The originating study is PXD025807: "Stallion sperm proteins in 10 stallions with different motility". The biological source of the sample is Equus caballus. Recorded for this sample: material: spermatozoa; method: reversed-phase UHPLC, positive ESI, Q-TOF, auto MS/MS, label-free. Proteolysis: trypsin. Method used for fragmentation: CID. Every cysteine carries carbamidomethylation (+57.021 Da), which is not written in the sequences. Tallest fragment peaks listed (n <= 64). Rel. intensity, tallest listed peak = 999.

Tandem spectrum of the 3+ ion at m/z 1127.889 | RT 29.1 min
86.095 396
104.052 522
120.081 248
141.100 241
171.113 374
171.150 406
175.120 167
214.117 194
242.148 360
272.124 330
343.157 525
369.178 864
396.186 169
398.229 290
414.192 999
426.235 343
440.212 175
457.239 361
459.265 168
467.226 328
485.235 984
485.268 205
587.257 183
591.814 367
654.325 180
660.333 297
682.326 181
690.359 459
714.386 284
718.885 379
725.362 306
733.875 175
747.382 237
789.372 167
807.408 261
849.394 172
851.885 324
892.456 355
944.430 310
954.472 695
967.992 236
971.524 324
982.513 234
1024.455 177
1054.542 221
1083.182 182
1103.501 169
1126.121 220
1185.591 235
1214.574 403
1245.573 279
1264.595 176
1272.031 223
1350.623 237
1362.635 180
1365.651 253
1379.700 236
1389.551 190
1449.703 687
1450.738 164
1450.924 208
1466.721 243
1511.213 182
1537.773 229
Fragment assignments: 175.120 = y1 | 459.265 = y4 | 660.333 = y6 | 807.408 = y7 | 954.472 = y8 | 1379.700 = y12 | 690.359 = y12^2+ | 1466.721 = y13 | 733.875 = y13^2+ | 1537.773 = y14 | 1245.573 = y23^2+ | 272.124 = b3 | 343.157 = b4 | 414.192 = b5 | 485.235 = b6 | 892.456 = b11 | 1362.635 = b16 | 1449.703 = b17 | 725.362 = y13-NH3^2+ | 1511.213 = y30-H2O^2+ | 396.186 = b5-H2O | 467.226 = b6-H2O | 1214.574 = b15-NH3 | 457.239 = a6 | 214.117 = internal NV | 426.235 = internal PTQV | 104.052 = immonium M | 120.081 = immonium F
Hits:
1. AEAAAAPAPAAGPGQMSFTFASPTQVFFNSANVR: 0.90
Monoisotopic mass: 3380.6248 Da; Share of listed intensity explained: 52%; Backbone bonds with an ion: 15 of 33; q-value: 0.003; Protein match: ATP synthase F(1) complex subunit delta, mitochondrial (ATP5F1D, H9GZX2); Position in protein: 23-56; Measured neutral mass: 3380.645 Da; Specificity: one end was not made by the enzyme; Stretches of unproven order: A1-A3, P7-A11, G12-M16, F18-F20, P23-V26, N29-S30, A31-V33